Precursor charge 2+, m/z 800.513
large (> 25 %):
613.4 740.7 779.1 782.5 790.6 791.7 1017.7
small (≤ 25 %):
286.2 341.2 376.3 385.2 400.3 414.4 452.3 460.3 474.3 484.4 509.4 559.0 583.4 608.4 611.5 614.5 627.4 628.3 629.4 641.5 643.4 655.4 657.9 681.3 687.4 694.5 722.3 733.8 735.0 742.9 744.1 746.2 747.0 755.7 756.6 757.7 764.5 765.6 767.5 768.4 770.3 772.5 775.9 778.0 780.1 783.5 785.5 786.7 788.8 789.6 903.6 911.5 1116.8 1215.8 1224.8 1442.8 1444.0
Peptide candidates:
* [+42.0106]-ATAVVVNIGK[+229.1629]K[+229.1629] - secure
PTMs: acetylation on the N-terminus, a TMT 6/10/11-plex tag on K10 and a TMT 6/10/11-plex tag on K11
Formula: C67[13C]8H132N16[15N]2O19
Theoretical neutral mass: 1599.0125 Da
Explained intensity: 43%
Backbone bonds with an ion: 8 of 10
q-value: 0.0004
Protein's organism: Mus musculus
Neutral mass: 1599.011 Da
Labelled peaks: {"376.3": "y(1)", "790.6": "y(3)", "903.6": "y(4)", "1017.7": "y(5)", "509.4": "y(5)^2", "1116.8": "y(6)", "559.0": "y(6)^2", "1215.8": "y(7)", "608.4": "y(7)^2", "744.1": "y(10)^2", "286.2": "b(3)", "385.2": "b(4)", "484.4": "b(5)", "583.4": "b(6)", "1224.8": "b(10)", "772.5": "y(3)-18", "782.5": "a(8)", "791.7": "precursor-18^2"}

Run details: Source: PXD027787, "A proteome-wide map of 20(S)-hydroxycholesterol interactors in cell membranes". Sample organism: Mus musculus. Experimental condition: strain: NIH3T3; material: cell lysate; extract: biotinylated 20(S)-hydroxycholesterol probe pulldown; method: TMT6plex labelling, real-time search. The proteins had been digested by trypsin. Fragmentation = CID. Low-resolution MS/MS; allow 0.5 m/z on fragment masses.